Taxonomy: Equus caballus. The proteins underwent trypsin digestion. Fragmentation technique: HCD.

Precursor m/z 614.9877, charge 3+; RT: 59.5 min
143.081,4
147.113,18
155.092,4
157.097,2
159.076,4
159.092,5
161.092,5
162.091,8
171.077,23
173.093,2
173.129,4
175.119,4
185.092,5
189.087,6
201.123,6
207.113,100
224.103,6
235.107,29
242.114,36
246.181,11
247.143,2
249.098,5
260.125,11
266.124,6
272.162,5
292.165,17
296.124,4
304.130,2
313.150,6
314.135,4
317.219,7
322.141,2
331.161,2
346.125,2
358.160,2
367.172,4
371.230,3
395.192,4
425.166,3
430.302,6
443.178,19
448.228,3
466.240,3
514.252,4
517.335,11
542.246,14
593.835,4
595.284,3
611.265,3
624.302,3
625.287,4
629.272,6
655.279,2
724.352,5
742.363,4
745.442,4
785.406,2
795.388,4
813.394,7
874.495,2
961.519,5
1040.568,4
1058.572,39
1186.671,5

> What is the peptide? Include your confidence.
* YASTAYKPSEEVSLAVK [99%]

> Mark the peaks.
y1 (147.113); internal PS-28 (157.097); internal AS (159.076); internal ST-28 (161.092); internal ST-18 (171.077); internal TA (173.093); internal SL-28 (173.129); internal PS (185.092); internal ST (189.087); internal SL (201.123); a2 (207.113); b2 (235.107); internal AST-18 (242.114); y2 (246.181); internal AST (260.125); internal SLA (272.162); internal YK (292.165); internal PSE-18 (296.124); b3-18 (304.130); internal PSE (314.135); y3 (317.219); b3 (322.141); internal ASTA (331.161); internal SEE (346.125); internal EEV (358.160); internal VSLA (371.230); y4 (430.302); internal PSEE (443.178); y5 (517.335); internal PSEEV (542.246); y11^2 (593.835); y7 (745.442); y8 (874.495); y9 (961.519); y10-18 (1040.568); y10 (1058.572); y11 (1186.671)

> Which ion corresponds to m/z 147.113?
The signal at m/z 147.113 is annotated y1: the last residue (K), charge 1+.